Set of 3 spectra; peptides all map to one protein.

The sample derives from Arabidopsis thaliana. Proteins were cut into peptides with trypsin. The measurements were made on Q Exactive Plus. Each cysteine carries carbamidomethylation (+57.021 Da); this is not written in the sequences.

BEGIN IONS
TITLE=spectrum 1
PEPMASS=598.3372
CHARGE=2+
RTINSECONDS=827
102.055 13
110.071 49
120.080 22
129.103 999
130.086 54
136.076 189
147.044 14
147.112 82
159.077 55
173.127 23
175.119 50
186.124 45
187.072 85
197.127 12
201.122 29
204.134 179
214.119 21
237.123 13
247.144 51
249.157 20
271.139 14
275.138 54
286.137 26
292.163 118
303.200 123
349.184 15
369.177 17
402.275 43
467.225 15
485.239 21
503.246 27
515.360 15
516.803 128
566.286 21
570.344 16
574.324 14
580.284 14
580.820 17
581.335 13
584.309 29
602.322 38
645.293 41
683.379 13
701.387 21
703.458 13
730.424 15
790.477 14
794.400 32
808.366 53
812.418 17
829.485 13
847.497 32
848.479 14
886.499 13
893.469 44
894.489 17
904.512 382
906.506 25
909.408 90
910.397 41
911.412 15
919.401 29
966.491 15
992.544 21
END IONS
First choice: YKGGSSTLVVGK (confidence 0.99)
Ion assignments: y1-H2O at 129.103, y10 at 904.512, imm. Y at 136.076, y2 at 204.134, y11(2+) at 516.803, y3 at 303.200, b2 at 292.163, y1 at 147.112, y1-NH3 at 130.086, b2-NH3 at 275.138, y2-H2O at 186.124, b9 at 893.469, y4 at 402.275, b8 at 794.400, y9 at 847.497, b10 at 992.544, b3 at 349.184, y5 at 515.360, y8 at 790.477, b6 at 580.284, y10-H2O at 886.499, y9-H2O at 829.485

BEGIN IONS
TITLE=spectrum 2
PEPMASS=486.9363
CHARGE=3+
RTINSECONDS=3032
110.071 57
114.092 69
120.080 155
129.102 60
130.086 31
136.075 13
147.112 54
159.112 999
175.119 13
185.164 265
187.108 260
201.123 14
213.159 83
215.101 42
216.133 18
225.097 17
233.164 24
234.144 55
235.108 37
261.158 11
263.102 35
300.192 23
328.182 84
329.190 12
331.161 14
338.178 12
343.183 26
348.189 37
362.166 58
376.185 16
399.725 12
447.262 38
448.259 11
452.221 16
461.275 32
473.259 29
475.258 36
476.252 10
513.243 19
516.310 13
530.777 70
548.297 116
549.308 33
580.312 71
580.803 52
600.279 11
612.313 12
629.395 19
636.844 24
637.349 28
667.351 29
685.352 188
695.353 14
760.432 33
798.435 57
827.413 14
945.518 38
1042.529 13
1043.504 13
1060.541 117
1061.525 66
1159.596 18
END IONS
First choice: SVIVDFIHSLNSK (confidence 0.99)
Ion assignments: a2 at 159.112, int VI-CO at 185.164, b2 at 187.108, y6 at 685.352, imm. F at 120.080, y9 at 1060.541, y5 at 548.297, int IVD at 328.182, int VI at 213.159, y10(2+) at 580.312, y9(2+) at 530.777, y1-H2O at 129.102, imm. H at 110.071, y7 at 798.435, y2 at 234.144, y1 at 147.112, int VD at 215.101, y8 at 945.518, int DF-CO at 235.108, y3 at 348.189, int DF at 263.102, y4 at 461.275, y1-NH3 at 130.086, y6-H2O at 667.351, y8(2+) at 473.259, y11(2+) iso1 at 637.349, y6(2+) at 343.183, int FI-CO at 233.164, y11(2+) at 636.844, b3 at 300.192, int DFIH at 513.243, y2-H2O at 216.133, y10 at 1159.596, int HS at 225.097, int HSLN at 452.221, int DFI at 376.185, int SL at 201.123, y3-NH3 at 331.161, y9-NH3 at 1043.504, y9-H2O at 1042.529, int IHS at 338.178, y7(2+) at 399.725, int FI at 261.158

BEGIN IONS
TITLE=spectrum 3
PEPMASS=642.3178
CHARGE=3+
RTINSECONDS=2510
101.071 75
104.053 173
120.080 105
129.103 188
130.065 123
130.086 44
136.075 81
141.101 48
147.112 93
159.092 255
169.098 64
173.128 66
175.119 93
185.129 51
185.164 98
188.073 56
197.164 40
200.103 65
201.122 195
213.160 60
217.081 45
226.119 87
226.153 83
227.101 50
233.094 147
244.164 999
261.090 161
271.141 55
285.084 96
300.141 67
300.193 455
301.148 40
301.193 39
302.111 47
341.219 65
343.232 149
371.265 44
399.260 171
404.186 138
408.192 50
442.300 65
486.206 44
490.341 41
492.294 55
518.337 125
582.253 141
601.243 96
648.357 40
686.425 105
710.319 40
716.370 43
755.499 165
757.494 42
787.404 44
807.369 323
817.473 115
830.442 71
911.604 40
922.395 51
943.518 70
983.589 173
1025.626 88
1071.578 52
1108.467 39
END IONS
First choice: KYLLPAMWDPQSSTCK (confidence 0.99)
Ion assignments: y7 at 807.369, imm. W at 159.092, y1-H2O at 129.103, imm. M at 104.053, y5 at 582.253, y7(2+) at 404.186, b4 at 518.337, b7 at 817.473, b6 at 686.425, int PAMWD at 601.243, y1 at 147.112, imm. Y at 136.075, imm. Q at 101.071, int PAM at 300.141, y8 at 922.395, y3 at 408.192, y1-NH3 at 130.086, a4 at 490.341, y6 at 710.319, y9 at 1108.467

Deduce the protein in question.
Protein EXORDIUM-like 2 (EXL2, Q9FE06).

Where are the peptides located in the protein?
SVIVDFIHSLNSK (61-73), YKGGSSTLVVGK (94-105), KYLLPAMWDPQSSTCK (287-302).

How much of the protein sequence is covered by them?
41 of 305 residues (13%).